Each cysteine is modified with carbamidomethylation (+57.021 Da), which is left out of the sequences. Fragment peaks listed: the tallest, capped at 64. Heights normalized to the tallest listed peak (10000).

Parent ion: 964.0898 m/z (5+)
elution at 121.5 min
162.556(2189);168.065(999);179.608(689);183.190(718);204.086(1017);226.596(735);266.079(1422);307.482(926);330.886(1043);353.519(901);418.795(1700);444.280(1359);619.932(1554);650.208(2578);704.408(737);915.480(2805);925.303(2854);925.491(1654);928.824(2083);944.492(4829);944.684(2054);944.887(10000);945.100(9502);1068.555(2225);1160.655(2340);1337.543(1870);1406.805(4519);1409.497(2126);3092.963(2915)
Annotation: nothing assigned
Possible sequences: not identified

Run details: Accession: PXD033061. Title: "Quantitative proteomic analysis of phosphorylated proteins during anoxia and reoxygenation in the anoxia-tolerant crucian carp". In terms of species, the sample is from Carassius carassius. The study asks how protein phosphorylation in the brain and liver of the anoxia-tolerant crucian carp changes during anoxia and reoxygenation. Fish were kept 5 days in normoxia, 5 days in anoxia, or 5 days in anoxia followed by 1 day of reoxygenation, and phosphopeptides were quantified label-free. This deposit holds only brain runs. Sample conditions: material: brain; extract: phosphopeptides (TiO2 enrichment). Protease: trypsin. Mass spectrometer used: Q Exactive.